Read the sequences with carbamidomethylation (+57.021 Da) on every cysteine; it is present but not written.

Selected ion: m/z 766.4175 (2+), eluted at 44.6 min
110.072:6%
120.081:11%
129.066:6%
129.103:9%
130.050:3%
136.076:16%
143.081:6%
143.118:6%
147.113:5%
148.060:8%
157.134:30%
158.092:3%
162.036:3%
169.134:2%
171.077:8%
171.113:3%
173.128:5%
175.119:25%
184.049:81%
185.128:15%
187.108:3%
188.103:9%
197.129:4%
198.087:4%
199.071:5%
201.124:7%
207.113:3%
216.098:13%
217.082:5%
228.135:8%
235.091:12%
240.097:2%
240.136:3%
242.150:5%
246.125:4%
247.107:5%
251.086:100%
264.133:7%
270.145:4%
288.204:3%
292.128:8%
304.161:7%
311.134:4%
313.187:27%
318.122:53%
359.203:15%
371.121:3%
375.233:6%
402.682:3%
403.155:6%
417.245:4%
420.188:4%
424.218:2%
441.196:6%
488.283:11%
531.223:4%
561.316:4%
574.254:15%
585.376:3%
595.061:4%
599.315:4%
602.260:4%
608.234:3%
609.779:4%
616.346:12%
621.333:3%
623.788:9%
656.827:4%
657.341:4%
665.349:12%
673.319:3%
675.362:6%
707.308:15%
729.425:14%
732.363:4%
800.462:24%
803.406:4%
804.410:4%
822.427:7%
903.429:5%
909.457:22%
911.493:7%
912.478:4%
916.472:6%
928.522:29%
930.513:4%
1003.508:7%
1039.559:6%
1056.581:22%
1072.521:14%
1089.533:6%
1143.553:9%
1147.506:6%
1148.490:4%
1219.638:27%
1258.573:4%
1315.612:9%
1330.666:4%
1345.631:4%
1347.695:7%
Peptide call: unidentified
Measured neutral mass: 1530.820 Da

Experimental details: The enzyme used for digestion was trypsin. Fragmentation: HCD; instrument: Q Exactive HF.